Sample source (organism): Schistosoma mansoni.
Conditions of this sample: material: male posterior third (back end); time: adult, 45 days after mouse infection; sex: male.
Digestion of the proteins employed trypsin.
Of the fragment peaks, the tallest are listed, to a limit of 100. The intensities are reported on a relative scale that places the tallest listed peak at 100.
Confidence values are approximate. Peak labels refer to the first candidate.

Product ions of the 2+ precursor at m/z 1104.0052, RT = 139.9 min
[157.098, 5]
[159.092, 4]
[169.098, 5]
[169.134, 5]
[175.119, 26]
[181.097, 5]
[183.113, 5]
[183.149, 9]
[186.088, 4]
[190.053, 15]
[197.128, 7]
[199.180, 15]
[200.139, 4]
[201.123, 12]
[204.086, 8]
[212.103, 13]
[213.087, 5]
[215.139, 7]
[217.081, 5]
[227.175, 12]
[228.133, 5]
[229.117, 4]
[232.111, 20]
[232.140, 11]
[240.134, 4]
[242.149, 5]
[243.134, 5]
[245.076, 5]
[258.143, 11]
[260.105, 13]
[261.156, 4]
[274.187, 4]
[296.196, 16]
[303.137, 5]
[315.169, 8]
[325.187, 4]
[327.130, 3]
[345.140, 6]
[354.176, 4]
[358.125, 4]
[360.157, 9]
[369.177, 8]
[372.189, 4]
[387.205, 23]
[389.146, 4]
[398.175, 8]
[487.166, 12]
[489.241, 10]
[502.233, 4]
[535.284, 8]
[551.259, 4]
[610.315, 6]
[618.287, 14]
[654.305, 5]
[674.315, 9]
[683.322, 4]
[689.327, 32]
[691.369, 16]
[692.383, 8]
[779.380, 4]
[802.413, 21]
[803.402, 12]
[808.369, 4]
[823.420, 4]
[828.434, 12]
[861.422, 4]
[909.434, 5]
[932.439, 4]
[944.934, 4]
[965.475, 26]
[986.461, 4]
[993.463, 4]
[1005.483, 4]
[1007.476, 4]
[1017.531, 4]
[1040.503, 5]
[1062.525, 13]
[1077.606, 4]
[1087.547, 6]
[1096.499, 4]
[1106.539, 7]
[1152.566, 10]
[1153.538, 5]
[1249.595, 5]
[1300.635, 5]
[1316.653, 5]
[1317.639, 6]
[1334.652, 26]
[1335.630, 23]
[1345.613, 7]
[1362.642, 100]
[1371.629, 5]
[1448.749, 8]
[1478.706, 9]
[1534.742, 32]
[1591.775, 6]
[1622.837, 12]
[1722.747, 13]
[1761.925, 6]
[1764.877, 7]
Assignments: 159.09 imm W | 175.12 y1 | 199.18 a2 | 227.18 b2 | 232.14 y2 | 327.13 int. DPN | 387.21 b3 | 389.15 int. C(+57.02)VE | 489.24 y4 | 502.23 int. LC(+57.02)VE | 618.29 y5 | 689.33 y6 | 802.41 y7 | 965.48 y8 | 1345.61 y11-NH3 | 1362.64 y11
Best candidate: ILC(+57.02)VEDDPNWYLAEQEGR
Match probability: 0.99
Mods: carbamidomethylation on C3 | Calculated monoisotopic mass: 2206.0001 Da | Precursor mass error: -1.9 ppm | Share of listed intensity explained: 33% | Backbone bonds with an ion: 10 of 17 | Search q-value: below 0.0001 | Source protein: Growth factor receptor-bound protein, putative (G4M1G7) | Organism: Schistosoma mansoni | Neutral mass: 2205.996 Da | Residues whose order the peaks leave open: V4-D7, P8-W10, Q15-E16